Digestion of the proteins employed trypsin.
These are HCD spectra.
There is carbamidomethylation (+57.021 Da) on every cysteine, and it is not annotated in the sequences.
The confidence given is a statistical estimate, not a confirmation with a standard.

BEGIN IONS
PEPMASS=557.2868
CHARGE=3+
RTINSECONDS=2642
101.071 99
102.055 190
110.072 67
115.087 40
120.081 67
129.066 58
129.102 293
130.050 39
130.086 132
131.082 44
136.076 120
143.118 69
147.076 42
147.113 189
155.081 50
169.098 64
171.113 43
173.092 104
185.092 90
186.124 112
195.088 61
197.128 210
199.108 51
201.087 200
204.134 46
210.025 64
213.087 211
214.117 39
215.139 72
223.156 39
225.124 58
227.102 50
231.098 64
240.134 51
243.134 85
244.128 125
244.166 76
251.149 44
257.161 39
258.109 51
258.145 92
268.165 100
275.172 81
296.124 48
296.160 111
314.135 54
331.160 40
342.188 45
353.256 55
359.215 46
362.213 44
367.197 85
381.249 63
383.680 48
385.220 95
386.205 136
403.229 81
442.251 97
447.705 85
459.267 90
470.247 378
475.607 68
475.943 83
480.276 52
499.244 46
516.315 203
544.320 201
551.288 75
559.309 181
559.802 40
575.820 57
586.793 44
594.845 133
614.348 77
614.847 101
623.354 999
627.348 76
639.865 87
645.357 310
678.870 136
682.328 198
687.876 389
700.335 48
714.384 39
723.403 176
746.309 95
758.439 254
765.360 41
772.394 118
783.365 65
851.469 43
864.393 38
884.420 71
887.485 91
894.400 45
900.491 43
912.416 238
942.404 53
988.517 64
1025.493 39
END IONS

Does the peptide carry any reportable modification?
No, nothing to report.

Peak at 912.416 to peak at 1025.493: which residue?
The residue matching the gap of 113.077 is leucine or isoleucine (L/I), residue mass 113.084.

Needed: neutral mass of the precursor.
Applying (m/z − 1.00728) × 3 yields 1668.839 Da.

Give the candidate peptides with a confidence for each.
{"GRQQPDTELEIQQK": "99%"}

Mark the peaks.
[(101.071, "immonium Q"), (102.055, "immonium E"), (129.102, "y1-18"), (130.086, "y1-17"), (147.113, "y1"), (257.161, "y2-18"), (258.145, "y2-17"), (275.172, "y2"), (296.124, "internal PDT-18"), (314.135, "internal PDT"), (342.188, "b3"), (383.680, "b7-17(2+)"), (385.220, "y3-18"), (386.205, "y3-17"), (403.229, "y3"), (442.251, "a4"), (447.705, "b8-18(2+)"), (470.247, "b4"), (516.315, "y4"), (551.288, "precursor-18(3+)"), (627.348, "y5-18"), (645.357, "y5"), (682.328, "b6"), (758.439, "y6"), (765.360, "b7-18"), (783.365, "b7"), (884.420, "a8"), (887.485, "y7"), (894.400, "b8-18"), (912.416, "b8"), (988.517, "y8"), (1025.493, "b9")]

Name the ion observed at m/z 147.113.
m/z 147.113 is assigned as y1, that is, the last residue (K), charge 1+.

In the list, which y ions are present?
y1, y2, y3, y4, y5, y6, y7 and y8.

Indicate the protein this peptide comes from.
Isoleucine--tRNA ligase, mitochondrial (IARS2, Q9NSE4), residues 77 to 90.

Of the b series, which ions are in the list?
b3, b4, b6, b7, b8 and b9.